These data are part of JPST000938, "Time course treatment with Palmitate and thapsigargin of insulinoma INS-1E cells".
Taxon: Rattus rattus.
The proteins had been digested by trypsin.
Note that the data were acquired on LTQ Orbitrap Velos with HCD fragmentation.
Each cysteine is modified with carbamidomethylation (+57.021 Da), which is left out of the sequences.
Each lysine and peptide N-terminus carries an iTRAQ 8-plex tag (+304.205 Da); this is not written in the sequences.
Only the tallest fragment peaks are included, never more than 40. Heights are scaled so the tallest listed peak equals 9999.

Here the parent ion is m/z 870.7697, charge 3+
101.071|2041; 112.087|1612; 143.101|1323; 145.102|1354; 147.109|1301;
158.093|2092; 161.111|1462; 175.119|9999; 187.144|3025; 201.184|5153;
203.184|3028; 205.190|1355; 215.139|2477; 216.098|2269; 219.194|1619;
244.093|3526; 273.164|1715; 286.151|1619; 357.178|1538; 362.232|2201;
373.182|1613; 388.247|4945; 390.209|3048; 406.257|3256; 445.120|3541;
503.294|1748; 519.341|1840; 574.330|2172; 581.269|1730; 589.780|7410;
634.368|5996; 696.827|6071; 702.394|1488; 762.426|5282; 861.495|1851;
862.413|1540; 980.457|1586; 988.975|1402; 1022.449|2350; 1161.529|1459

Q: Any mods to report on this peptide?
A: No modification to report.

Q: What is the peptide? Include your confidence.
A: TLDQVLEDVDRCCQALSQR
Probability correct: 0.99

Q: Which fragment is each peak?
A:
Q immonium 101.071
R-NH3 immonium 112.087
y1-NH3 158.093
y1 175.119
int. SQ 216.098
int. DQ 244.093
y2-NH3 286.151
int. LDQ 357.178
y3-NH3 373.182
y3 390.209
b1 406.257
y4 503.294
b2 519.341
y5 574.330
y9-NH3^2 581.269
y9^2 589.780
b3 634.368
y11^2 696.827
y6 702.394
b4 762.426
b5 861.495
y7 862.413
y16-NH3^2 980.457
y16^2 988.975
y8 1022.449
y9-NH3 1161.529

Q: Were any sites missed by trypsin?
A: 1, located after R11.

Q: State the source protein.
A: Metaxin 2 (Mtx2, A0A8I5ZX94, Rattus norvegicus), residues 178 to 196.